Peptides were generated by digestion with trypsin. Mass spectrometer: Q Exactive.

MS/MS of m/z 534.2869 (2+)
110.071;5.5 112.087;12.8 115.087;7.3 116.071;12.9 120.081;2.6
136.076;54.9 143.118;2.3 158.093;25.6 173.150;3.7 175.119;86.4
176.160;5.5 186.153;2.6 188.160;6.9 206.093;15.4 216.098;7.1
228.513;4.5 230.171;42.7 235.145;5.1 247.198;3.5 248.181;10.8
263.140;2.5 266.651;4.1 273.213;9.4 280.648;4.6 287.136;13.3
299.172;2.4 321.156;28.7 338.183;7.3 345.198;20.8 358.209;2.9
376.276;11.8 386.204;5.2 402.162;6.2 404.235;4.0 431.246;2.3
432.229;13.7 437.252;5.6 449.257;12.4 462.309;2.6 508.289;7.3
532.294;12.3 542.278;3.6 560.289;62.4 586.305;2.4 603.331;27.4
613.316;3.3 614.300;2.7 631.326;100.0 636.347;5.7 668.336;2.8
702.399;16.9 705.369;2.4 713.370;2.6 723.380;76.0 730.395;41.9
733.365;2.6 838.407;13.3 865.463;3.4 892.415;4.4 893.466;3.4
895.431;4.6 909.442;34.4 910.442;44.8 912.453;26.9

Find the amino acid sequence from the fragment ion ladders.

Neutral mass 1066.559 Da (precursor m/z 534.2869, 2+).

y series, read from the C-terminus, beginning at water plus a proton (19.018):
y1 175.119: +156.101 = R
y2 338.183: +163.064 = Y
y3 437.252: +99.069 = V
y4 508.289: +71.037 = A
y5 636.347: +128.058 = Q
y6 723.380: +87.033 = S
What remains between the final y ion and the whole peptide (MH+)? 344.19 = D with the terminal +229.16

Beginning at a proton (1.007), read the b ions from the N-terminus:
b1 345.198: +344.191 = D with the terminal +229.16
b2 432.229: +87.031 = S
b3 560.289: +128.060 = Q
b4 631.326: +71.037 = A
b5 730.395: +99.069 = V
b6 893.466: +163.071 = Y
MH+ - H2O - last b ion: 156.09 = R

The matched peptide is (tmt)-DSQAVYR, calculated mass 1066.561 Da.

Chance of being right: 0.99
Ion assignments:
ion	m/z
y1+	175.119
y2+	338.183
y3+	437.252
y4+	508.289
y5+	636.347
y6+	723.380
b1+	345.198
b2+	432.229
b3+	560.289
b4+	631.326
b5+	730.395
b6+	893.466
y1-NH3+	158.093
y2-NH3+	321.156
y6-H2O+	705.369
b3-H2O+	542.278
b4-H2O+	613.316
b4-NH3+	614.300
b5-NH3+	713.370
a2+	404.235
a3+	532.294
a4+	603.331
a5+	702.399
a6+	865.463
int(SQ)	216.098
int(VY-CO)	235.145
int(VY)	263.140
int(SQA)	287.136
int(QAV)	299.172
int(SQAV)	386.204
R-NH3 immonium	112.087
Y immonium	136.076
cleaved tag	230.171